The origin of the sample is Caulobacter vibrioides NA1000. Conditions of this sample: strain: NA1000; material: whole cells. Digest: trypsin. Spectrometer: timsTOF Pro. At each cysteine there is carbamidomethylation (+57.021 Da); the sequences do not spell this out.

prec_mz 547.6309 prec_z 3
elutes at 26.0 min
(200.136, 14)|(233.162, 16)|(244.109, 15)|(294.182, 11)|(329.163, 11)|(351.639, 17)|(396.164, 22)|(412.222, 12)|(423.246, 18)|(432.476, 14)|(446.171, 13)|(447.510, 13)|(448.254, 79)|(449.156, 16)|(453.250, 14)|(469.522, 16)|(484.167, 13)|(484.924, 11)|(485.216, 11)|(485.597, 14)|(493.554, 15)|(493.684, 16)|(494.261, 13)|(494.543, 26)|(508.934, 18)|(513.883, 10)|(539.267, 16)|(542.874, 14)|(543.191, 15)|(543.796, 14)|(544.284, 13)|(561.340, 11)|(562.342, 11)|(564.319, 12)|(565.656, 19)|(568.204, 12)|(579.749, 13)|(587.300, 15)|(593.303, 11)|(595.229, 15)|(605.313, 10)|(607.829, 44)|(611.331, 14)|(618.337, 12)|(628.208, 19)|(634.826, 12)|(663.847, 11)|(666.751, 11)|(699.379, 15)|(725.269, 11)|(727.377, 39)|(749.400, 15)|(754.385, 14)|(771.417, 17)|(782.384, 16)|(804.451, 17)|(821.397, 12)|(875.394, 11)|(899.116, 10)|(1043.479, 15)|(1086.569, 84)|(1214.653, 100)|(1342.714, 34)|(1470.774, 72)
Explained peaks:
y2: 294.182
y4: 448.254
y5: 561.340
y11: 1086.569
y12: 1214.653
y12²⁺: 607.829
y14: 1342.714
y15: 1470.774
y16²⁺: 771.417
y15-NH3²⁺: 727.377
KPGE internal: 412.222
Possible identities:
* VAQGAKPGEGGQLPGFK: 0.99
PTMs: none
Theoretical neutral mass: 1639.8682 Da
Precursor error: +1.6 ppm
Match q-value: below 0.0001